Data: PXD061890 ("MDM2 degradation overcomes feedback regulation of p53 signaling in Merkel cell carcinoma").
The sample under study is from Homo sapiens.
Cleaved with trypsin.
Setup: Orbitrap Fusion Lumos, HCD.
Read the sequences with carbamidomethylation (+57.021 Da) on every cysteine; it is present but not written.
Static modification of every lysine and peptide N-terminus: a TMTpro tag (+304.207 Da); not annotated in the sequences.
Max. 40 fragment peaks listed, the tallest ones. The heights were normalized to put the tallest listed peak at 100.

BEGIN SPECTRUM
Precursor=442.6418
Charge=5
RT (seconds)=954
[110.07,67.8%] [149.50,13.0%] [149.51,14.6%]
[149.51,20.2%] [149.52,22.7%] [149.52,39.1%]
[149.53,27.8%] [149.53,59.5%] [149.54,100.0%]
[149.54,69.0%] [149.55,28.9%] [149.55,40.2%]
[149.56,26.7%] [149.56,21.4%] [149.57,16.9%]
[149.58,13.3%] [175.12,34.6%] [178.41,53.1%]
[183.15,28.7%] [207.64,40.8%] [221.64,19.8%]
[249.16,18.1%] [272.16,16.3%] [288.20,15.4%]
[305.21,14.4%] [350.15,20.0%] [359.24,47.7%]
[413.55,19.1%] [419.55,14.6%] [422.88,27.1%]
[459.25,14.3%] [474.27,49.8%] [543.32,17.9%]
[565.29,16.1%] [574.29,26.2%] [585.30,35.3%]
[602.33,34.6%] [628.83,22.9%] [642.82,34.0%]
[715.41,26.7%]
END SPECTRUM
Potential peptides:
1. HTPASHPDHPLLQDALR	very high, 99%
Calculated mass: 2208.1724 Da | Error: +0.1 ppm | Bond coverage: 10 of 16 | Residues the ladder does not order: P3-D8, P10-L11
What each peak is: 175.12 = y1+, 288.20 = y2+, 359.24 = y3+, 474.27 = y4+, 602.33 = y5+, 715.41 = y6+, 221.64 = b1++, 543.32 = b2+, 272.16 = b2++, 574.29 = b8++, 642.82 = b9++, 585.30 = y5-NH3+, 459.25 = b6-H2O++, 565.29 = b8-H2O++, 350.15 = int. HPD, 110.07 = H immonium, 305.21 = tag ion